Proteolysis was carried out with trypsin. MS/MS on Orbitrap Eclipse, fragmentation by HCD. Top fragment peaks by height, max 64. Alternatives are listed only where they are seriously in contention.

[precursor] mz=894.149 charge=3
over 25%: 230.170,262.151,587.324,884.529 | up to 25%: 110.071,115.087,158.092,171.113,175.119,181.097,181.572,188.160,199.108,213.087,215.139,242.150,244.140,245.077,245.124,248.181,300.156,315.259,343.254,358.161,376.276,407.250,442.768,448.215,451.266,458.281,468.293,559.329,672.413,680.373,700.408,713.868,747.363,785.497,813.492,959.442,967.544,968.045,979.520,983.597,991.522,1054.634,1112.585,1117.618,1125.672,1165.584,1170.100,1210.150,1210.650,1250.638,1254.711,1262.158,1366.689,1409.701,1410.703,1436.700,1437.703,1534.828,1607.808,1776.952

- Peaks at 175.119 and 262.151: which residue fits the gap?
  A gap of 87.032 fits serine (S), residue mass 87.032.

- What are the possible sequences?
  [TMT6plex]-LDEILAVAAEPTLRPDIADADSR, almost certain

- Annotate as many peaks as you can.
  y1 (175.119), y2 (262.151), y4 (448.215), y7 (747.363), y9 (959.442), y13^2 (713.868), b1 (343.254), b2 (458.281), b3 (587.324), b4 (700.408), b5 (813.492), b6 (884.529), b7 (983.597), b8 (1054.634), b9 (1125.672), b10 (1254.711), b16^2 (967.544), b21^2 (1210.150), y1-NH3 (158.092), y2-H2O (244.140), y2-NH3 (245.124), y13-NH3 (1409.701), a1 (315.259), a3 (559.329), a4 (672.413), a5 (785.497), int(AV) (171.113), int(PT-H2O) (181.097), int(PT) (199.108), int(PD) (213.087), int(TL) (215.139), int(AVA) (242.150), int(DE) (245.077), int(DIA) (300.156), int(DEI) (358.161), int(PTLR) (468.293), int(PTLRPD) (680.373), tag ion (230.170), b16^2 isotope (968.045), y13-NH3 isotope (1410.703)

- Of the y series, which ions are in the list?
  y1, y2, y4, y7, y9 and y13.

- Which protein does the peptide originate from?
  SH3 and multiple ankyrin repeat domains protein 3 (Shank3, Q4ACU6), residues 713 to 735.